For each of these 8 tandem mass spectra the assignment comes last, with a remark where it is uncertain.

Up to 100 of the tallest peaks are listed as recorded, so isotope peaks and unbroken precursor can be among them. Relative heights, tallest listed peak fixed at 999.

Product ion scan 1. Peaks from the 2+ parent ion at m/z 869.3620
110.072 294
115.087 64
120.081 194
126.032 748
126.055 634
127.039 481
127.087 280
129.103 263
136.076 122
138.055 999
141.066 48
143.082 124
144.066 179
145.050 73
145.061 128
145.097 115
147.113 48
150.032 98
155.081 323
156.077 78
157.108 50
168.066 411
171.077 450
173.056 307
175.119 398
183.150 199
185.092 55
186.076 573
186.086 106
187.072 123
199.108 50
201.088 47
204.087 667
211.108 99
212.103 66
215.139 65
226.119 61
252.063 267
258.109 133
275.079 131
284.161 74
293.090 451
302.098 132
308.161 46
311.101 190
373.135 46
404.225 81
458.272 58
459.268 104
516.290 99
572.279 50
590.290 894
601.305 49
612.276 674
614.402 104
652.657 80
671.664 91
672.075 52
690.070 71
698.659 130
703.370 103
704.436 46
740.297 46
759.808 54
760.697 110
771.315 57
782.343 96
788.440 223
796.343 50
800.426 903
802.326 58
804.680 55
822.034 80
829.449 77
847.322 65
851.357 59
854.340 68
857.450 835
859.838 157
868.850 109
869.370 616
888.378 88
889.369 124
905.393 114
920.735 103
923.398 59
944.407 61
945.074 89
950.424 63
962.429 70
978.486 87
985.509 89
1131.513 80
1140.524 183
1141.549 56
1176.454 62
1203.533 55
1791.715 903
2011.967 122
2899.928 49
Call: unidentified

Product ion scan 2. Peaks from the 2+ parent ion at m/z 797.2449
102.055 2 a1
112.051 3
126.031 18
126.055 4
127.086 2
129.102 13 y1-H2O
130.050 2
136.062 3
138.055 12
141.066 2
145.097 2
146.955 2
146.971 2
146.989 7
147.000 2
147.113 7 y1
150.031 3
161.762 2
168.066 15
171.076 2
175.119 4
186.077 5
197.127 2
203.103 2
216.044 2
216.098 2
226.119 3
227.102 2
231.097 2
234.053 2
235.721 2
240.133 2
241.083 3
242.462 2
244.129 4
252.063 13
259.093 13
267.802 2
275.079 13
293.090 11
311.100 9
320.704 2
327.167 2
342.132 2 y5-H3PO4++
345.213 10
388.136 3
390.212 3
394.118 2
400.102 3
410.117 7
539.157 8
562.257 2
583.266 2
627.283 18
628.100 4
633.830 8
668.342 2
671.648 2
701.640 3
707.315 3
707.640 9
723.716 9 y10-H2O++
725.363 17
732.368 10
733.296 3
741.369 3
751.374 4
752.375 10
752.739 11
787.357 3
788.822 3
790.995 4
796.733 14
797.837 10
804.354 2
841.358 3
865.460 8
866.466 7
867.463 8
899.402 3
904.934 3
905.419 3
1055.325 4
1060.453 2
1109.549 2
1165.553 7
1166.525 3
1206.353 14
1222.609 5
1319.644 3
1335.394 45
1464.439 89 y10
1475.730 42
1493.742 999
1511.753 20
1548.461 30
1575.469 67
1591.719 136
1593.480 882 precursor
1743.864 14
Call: EDLNC[Carbamidomethyl]T[Phospho]C[Carbamidomethyl]S[Phospho]FC[Carbamidomethyl]K 0.55; else other 0.45

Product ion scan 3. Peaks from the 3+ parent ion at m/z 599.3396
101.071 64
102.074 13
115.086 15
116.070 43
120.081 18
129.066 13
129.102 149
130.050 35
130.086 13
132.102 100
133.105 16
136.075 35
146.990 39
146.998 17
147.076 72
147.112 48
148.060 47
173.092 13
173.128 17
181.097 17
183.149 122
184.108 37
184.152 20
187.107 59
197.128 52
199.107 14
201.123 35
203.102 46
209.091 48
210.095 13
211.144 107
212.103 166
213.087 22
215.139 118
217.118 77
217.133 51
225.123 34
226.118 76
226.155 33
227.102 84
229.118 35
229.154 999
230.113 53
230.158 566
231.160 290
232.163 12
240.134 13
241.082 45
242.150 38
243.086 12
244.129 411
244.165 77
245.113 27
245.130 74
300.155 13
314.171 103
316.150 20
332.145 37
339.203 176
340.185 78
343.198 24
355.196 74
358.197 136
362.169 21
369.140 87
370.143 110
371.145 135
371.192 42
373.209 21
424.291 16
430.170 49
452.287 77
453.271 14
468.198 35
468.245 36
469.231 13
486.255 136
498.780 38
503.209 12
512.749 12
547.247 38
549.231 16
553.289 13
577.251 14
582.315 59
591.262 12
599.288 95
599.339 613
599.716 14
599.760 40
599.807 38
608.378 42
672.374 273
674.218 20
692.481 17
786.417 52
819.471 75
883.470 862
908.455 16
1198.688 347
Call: no confident match

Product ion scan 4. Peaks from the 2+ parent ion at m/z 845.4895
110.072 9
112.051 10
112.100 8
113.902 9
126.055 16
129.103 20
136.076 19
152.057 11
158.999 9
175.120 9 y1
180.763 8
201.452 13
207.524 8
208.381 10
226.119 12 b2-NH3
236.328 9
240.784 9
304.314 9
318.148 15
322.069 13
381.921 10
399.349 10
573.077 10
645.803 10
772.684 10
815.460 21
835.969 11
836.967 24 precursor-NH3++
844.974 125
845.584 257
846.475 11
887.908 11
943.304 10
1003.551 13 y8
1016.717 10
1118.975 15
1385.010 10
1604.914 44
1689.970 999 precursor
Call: KNALFLLDLIMDKR 0.60; else other 0.40

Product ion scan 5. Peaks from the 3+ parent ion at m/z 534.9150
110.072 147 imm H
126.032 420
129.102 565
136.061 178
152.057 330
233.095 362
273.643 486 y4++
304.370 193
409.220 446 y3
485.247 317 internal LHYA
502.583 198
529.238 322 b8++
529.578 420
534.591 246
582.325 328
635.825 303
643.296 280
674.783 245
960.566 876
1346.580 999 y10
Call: KQSVY[Phospho]EELHYAR 0.25; else other 0.75

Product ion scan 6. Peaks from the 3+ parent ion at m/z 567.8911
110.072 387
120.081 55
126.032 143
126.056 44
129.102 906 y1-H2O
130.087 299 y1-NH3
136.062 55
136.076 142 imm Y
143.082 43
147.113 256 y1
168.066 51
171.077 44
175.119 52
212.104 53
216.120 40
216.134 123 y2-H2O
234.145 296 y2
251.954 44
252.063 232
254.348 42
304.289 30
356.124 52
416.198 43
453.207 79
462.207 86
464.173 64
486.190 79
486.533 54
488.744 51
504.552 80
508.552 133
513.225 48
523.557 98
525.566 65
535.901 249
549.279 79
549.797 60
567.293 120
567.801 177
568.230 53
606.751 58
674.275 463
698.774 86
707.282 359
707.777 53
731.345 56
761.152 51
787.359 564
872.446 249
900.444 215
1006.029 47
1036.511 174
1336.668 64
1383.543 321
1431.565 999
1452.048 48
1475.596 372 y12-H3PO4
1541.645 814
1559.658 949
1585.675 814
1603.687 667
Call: KS[Phospho]PSY[Phospho]C[Carbamidomethyl]DEVKNSK 0.25; else KS[Phospho]PS[Phospho]YC[Carbamidomethyl]DEVKNSK 0.15; else KSPS[Phospho]Y[Phospho]C[Carbamidomethyl]DEVKNSK 0.10; else other 0.50
These differ only in where the modification sits.

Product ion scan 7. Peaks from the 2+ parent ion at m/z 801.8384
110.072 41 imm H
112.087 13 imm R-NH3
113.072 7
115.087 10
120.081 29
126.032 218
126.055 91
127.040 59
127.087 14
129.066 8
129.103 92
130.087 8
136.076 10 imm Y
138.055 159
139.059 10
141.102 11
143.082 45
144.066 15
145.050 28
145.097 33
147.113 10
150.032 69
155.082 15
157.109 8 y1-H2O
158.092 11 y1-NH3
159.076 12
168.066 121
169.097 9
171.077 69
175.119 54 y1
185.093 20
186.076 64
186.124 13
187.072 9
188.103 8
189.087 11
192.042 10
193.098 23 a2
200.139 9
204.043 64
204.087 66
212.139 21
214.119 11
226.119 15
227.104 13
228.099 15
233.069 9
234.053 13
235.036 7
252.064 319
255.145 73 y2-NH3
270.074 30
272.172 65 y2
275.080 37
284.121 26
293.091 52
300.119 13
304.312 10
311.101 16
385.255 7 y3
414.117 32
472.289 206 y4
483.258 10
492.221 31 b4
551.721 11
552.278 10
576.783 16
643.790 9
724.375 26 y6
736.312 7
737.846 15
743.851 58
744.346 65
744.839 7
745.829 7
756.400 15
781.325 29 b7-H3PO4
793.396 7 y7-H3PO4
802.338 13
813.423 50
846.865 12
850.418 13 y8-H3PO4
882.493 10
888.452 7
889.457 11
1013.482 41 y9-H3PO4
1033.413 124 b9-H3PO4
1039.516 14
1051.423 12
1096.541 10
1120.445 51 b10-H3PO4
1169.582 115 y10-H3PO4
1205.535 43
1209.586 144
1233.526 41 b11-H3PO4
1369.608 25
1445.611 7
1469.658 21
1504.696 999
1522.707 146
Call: GYDRYGS[Phospho]HDSLPR 0.99
Mods: phosphorylation on S7

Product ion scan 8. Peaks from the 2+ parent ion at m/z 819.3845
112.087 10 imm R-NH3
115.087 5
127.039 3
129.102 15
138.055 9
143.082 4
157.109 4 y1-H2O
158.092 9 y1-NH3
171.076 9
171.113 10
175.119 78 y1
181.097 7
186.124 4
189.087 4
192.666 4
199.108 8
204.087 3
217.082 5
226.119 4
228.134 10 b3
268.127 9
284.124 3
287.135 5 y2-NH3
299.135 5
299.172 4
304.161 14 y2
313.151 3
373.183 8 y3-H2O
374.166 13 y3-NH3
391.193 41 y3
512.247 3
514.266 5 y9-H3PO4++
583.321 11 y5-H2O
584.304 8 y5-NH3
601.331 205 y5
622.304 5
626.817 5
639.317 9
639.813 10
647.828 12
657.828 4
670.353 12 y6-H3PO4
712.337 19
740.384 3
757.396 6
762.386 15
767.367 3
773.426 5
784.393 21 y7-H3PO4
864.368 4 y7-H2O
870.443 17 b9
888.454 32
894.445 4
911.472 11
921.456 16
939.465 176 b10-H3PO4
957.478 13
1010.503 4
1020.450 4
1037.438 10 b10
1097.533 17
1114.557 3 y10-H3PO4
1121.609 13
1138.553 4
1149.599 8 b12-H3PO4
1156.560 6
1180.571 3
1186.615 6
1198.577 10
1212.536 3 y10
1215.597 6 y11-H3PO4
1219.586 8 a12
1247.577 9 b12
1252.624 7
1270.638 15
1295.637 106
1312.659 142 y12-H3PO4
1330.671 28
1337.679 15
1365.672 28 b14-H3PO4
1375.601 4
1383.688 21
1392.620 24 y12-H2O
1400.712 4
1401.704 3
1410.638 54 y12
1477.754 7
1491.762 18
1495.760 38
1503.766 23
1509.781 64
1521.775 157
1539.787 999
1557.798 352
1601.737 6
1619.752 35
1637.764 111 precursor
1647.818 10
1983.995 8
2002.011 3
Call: GGIPTSSRNS[Phospho]PISER 0.99
Mods: phosphorylation on S10

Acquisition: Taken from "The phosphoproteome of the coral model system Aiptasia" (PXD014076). Species: Exaiptasia diaphana. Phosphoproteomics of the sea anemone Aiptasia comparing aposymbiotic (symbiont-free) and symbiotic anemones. The digestion used trypsin. Note that fragments of known charge are reported as if singly charged.